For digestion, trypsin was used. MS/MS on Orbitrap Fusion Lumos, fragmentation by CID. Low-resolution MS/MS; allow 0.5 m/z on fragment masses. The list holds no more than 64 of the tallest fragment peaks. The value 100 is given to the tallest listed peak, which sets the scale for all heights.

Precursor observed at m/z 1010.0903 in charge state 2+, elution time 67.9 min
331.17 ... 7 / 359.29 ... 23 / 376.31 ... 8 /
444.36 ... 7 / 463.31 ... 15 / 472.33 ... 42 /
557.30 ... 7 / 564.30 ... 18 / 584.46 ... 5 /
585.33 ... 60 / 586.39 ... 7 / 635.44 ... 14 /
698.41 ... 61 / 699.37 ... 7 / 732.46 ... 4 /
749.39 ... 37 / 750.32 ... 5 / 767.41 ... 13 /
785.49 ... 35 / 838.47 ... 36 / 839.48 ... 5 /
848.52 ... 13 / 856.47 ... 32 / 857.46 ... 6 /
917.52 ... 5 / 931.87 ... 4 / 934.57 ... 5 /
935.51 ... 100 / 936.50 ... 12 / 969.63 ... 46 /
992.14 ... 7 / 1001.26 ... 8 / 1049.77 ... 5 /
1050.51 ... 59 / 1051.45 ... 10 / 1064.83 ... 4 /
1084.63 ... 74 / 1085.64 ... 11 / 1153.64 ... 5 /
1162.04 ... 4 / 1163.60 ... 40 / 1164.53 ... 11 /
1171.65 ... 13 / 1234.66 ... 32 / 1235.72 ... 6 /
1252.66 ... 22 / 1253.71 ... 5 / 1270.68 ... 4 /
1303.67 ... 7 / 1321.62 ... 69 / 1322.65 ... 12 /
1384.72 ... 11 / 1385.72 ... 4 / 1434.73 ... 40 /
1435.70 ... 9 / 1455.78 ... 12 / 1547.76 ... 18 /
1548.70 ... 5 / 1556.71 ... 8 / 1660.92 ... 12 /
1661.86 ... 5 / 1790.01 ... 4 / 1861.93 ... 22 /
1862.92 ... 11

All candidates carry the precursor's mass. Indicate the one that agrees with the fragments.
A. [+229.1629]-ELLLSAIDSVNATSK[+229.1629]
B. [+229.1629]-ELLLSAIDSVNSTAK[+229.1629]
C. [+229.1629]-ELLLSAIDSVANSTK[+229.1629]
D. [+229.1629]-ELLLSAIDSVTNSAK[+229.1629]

A - [+229.1629]-ELLLSAIDSVNATSK[+229.1629].

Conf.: 99%
Interpreted peaks:
mz,ion
376.31,y1
463.31,y2
564.30,y3
635.44,y4
749.39,y5
848.52,y6
935.51,y7
1050.51,y8
1163.60,y9
1234.66,y10
1321.62,y11
1434.73,y12
1547.76,y13
1660.92,y14
472.33,b2
585.33,b3
698.41,b4
785.49,b5
856.47,b6
969.63,b7
1084.63,b8
1171.65,b9
1270.68,b10
1384.72,b11
1455.78,b12
1556.71,b13
732.46,y5-17
917.52,y7-18
1303.67,y11-18
767.41,b5-18
838.47,b6-18
1153.64,b9-18
1252.66,b10-18
331.17,a1
444.36,a2
557.30,a3
359.29,b1 or y1-17
1001.26,precursor-18^2
586.39,b3 iso1
699.37,b4 iso1
750.32,y5 iso1
857.46,b6 iso1
936.50,y7 iso1
1051.45,y8 iso1
1085.64,b8 iso1
1164.53,y9 iso1
1235.72,y10 iso1
1322.65,y11 iso1
1385.72,b11 iso1
1435.70,y12 iso1
1548.70,y13 iso1
1661.86,y14 iso1